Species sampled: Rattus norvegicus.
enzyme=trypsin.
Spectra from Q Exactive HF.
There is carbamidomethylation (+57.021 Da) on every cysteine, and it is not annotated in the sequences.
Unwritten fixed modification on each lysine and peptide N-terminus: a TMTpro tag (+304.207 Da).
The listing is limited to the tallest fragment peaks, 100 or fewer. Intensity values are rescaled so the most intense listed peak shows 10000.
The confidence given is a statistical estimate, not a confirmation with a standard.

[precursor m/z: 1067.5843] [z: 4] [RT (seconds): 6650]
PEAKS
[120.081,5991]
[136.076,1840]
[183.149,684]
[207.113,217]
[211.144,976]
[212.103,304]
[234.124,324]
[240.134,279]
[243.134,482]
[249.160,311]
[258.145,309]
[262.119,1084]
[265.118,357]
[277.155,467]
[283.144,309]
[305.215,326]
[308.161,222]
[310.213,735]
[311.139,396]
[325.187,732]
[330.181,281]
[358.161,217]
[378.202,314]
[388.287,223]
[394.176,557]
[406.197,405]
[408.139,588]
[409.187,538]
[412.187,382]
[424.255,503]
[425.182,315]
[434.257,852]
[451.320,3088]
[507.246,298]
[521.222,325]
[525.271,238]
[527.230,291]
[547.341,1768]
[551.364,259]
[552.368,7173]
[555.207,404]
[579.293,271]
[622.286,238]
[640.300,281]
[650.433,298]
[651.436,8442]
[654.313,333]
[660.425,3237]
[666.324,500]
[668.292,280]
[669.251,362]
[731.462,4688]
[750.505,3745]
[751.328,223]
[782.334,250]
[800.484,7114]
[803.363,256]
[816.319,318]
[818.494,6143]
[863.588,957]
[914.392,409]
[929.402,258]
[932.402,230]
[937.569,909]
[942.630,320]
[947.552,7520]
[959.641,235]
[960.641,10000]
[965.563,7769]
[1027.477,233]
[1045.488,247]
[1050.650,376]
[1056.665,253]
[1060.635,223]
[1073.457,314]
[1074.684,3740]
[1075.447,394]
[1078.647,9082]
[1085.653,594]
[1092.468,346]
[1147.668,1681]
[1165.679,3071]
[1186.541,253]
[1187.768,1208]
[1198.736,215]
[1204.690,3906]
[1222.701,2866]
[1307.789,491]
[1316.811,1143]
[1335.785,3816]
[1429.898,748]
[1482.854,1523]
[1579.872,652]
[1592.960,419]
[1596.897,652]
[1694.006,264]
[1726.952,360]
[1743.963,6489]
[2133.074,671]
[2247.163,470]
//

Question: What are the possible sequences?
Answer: {"EILASFISGLFNFYEDLYFTYLEINPLVVTK": "99%"}

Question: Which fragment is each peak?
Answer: imm F at 120.081 | imm Y at 136.076 | PL-CO internal at 183.149 | PL internal at 211.144 | NP internal at 212.103 | FN-CO internal at 234.124 | ISG-H2O internal at 240.134 | LE internal at 243.134 | LY-CO internal at 249.160 | ISG internal at 258.145 | FN internal at 262.119 | TY internal at 265.118 | LY internal at 277.155 | FY-CO internal at 283.144 | cleaved tag at 305.215 | PLV internal at 310.213 | FY internal at 311.139 | INP internal at 325.187 | EDL internal at 358.161 | TYL internal at 378.202 | YFT-H2O internal at 394.176 | YLE internal at 406.197 | YED internal at 408.139 | FNF internal at 409.187 | YFT internal at 412.187 | NPLV internal at 424.255 | NFY internal at 425.182 | b1+ at 434.257 | y1+ at 451.320 | TYLE internal at 507.246 | YEDL internal at 521.222 | LYFT internal at 525.271 | b2+ at 547.341 | y2+ at 552.368 | FYED internal at 555.207 | y3+ at 651.436 | b3+ at 660.425 | b4+ at 731.462 | y4+ at 750.505 | b5-H2O+ at 800.484 | b5+ at 818.494 | y5+ at 863.588 | a6+ at 937.569 | y6-H2O+ at 942.630 | b6-H2O+ at 947.552 | y6+ at 960.641 | b6+ at 965.563 | a7+ at 1050.650 | y7-H2O+ at 1056.665 | b7-H2O+ at 1060.635 | y7+ at 1074.684 | b7+ at 1078.647 | b8-H2O+ at 1147.668 | b8+ at 1165.679 | y8+ at 1187.768 | b9-H2O+ at 1204.690 | b9+ at 1222.701 | a10+ at 1307.789 | y9+ at 1316.811 | b10+ at 1335.785 | y10+ at 1429.898 | b11+ at 1482.854 | b12-NH3+ at 1579.872 | y11+ at 1592.960 | b12+ at 1596.897 | y12+ at 1694.006 | b13-NH3+ at 1726.952 | b13+ at 1743.963 | b16-H2O+ at 2133.074 | b17-NH3+ at 2247.163